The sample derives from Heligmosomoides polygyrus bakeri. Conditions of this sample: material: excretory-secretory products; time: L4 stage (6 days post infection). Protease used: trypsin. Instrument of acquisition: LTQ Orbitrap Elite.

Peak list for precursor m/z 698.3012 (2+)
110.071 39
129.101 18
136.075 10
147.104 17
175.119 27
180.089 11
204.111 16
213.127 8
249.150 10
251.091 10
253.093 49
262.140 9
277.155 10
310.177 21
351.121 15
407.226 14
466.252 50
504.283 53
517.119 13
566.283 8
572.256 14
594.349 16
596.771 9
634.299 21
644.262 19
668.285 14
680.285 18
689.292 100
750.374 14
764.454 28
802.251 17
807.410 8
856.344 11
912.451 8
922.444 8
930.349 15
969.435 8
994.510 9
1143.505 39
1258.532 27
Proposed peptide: HDC[Methylthio]DDGIKPGHR
Confidence: very high
Modified residues: methylthio (MMTS) blocking on C3 | Calculated monoisotopic mass: 1394.5820 Da | Precursor mass error: +4.2 ppm | Share of listed intensity explained: 55% | Cleavages seen: 8 of 11 | Protein's organism: Heligmosomoides polygyrus | Measured neutral mass: 1394.588 Da
Interpreted peaks:
H immonium	110.071
y1	175.119
b2	253.093
y4	466.252
b4	517.119
y10²⁺	572.256
y5	594.349
parent-H2O²⁺	689.292
y7	764.454
b7	802.251
b8	930.349
y9	994.510
y10	1143.505
y11	1258.532